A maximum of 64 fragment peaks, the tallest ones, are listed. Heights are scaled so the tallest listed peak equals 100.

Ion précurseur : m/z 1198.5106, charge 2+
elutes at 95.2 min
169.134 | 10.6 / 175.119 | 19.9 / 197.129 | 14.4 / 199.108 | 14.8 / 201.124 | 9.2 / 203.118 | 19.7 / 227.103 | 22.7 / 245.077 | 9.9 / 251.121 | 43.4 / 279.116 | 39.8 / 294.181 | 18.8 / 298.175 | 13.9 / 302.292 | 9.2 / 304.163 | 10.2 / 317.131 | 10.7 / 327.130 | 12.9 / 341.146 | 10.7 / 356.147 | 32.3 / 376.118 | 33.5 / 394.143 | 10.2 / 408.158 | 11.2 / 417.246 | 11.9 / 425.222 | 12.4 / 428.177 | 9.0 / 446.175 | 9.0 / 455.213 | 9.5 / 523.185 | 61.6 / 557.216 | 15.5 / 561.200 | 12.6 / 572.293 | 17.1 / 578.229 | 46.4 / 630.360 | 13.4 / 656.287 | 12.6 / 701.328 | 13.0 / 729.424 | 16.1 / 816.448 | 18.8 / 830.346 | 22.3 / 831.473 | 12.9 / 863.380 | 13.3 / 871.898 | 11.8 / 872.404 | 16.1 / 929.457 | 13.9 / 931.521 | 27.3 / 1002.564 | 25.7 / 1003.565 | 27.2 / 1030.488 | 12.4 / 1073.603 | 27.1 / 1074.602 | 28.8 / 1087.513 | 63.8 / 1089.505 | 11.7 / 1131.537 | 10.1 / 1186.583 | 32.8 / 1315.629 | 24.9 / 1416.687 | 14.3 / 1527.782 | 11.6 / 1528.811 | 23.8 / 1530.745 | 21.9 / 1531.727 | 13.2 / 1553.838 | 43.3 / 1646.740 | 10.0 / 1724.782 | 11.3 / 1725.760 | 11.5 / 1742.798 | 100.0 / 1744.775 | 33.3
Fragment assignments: 294.181 y2+ +FK, 425.222 y3+ +M, 572.293 y4+ +F, 701.328 y5+ +E, 929.457 y7+ +VE, 1030.488 y8+ +T, 1087.513 y9+ +G, 1186.583 y10+ +V, 1315.629 y11+ +E, 1416.687 y12+ +T, 1742.798 y15+ +PDN, 871.898 y15++, 279.116 b2+ +FM, 408.158 b3+ +E, 523.185 b4+ +D, 1724.782 y15-H2O+, 1725.760 y15-NH3+, 863.380 y15-NH3++, 251.121 a2+, 201.124 TV internal, 245.077 ED internal, 327.130 PDN internal, 376.118 MED internal, 428.177 PDNT internal, 656.287 PDNTEV internal, 872.404 y15++ iso1
Call: FMEDMPDNTEVGTVEEFMFK
Est. probability: 99%
Modified residues: none
Precursor error: +0.3 ppm
Cleavages seen: 14 of 19
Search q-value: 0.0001
Protein match: CbbX protein (cbbX, D8LPQ0)
Position in protein: 110-129
Species: Ectocarpus siliculosus
Observed mass: 2395.007 Da

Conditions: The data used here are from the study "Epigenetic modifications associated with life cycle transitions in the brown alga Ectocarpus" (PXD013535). The sample was prepared from Ectocarpus siliculosus. Sample details: strain: Ec32; material: histones from isolated nuclei; extract: acid-extracted histones, SDS-PAGE gel band, protease digest. Digestion protease: trypsin. Mass spectrometer Q Exactive HF-X, fragmentation HCD.